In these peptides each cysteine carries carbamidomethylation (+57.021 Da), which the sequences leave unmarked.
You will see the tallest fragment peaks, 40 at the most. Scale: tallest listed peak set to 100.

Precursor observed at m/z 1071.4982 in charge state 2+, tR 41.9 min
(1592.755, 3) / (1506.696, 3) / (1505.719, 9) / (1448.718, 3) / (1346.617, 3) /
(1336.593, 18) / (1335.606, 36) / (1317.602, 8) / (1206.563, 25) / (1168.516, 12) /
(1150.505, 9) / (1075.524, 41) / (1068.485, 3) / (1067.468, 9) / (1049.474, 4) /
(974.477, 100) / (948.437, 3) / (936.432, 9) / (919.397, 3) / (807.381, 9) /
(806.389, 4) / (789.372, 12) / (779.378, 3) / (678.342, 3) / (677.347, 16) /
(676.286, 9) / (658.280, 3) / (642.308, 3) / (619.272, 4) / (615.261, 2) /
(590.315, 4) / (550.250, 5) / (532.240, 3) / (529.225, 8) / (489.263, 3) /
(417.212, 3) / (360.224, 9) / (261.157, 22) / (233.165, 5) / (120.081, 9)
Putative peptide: LFSSDSGIEMTPAESTEVNK - 99%
Precursor mass error: -0.7 ppm; Intensity explained: 92%; Cleavages seen: 13 of 19; Protein: Reticulon-1 (RTN1, Q16799); Location: 161-180; Protein's organism: Homo sapiens; Order not shown by the fragments: L1-F2, S3-D5, P12-A13, V18-K20
Assigned peaks: y3 (360.224), y4 (489.263), y5 (590.315), y6 (677.347), y7 (806.389), y9 (974.477), y10 (1075.524), y11 (1206.563), y12 (1335.606), y13 (1448.718), y14 (1505.719), y15 (1592.755), b2 (261.157), b5 (550.250), b8 (807.381), b9 (936.432), b10 (1067.468), b11 (1168.516), b13 (1336.593), y12-18 (1317.602), b4-18 (417.212), b5-18 (532.240), b6-18 (619.272), b7-18 (676.286), b8-18 (789.372), b10-18 (1049.474), b11-18 (1150.505), a2 (233.165), internal PAESTE (615.261), imm F (120.081)

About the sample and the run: The analysed material came from Homo sapiens. The experiment used HCD for fragmentation.